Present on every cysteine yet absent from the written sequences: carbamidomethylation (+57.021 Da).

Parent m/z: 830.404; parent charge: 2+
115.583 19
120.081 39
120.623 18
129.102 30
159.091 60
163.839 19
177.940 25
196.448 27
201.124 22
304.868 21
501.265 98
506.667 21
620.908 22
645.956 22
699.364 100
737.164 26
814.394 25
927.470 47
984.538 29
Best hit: FDGWQVLDPTPQEK - 0.90
Molecular formula: C76H110N18O24
Calculated monoisotopic mass: 1658.7940 Da
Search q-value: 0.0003
Species: Sparus aurata
Assigned peaks:
120.08  F immonium
129.10  y1-H2O
159.09  W immonium
501.27  y4
699.36  y6
814.39  y7
927.47  y8

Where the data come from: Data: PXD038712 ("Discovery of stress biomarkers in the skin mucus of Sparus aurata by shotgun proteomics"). Taxon: Sparus aurata. Sample details: material: skin mucus; treatment: hypoxia. Cleaved with trypsin. The mass spectrometer used for acquisition was Q Exactive.